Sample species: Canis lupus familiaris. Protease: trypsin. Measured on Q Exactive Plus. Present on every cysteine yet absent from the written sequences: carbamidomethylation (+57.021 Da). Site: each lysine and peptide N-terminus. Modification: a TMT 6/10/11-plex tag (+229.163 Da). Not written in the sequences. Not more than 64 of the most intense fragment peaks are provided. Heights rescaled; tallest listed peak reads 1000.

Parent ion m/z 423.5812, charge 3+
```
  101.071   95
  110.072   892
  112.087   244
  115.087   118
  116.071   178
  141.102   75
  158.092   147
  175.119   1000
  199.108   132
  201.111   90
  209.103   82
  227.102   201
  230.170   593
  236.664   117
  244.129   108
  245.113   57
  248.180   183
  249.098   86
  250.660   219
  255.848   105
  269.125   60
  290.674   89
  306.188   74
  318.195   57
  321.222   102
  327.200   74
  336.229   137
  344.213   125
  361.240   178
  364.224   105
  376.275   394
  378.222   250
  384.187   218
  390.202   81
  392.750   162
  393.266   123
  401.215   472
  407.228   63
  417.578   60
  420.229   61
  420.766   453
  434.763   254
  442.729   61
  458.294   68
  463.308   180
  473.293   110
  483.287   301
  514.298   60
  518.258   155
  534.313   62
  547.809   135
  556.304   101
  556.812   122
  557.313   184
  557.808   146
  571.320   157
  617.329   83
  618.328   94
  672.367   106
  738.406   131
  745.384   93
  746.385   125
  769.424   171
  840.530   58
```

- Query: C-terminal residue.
  R, arginine.

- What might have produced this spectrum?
  NRPTGIPER (confidence 0.99)

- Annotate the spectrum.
  112.087 imm. R-NH3, 158.092 y(1)-NH3, 175.119 y(1), 201.111 y(3)++, 230.170 intact tag, 250.660 b(2)++, 290.674 b(3)-NH3++, 344.213 b(1), 378.222 b(5)++, 384.187 y(3)-NH3, 401.215 y(3), 417.578 prec-H2O+++, 434.763 b(6)++, 483.287 b(7)++, 514.298 y(4), 547.809 b(8)++, 571.320 y(5), 672.367 y(6), 738.406 b(5)-NH3, 769.424 y(7)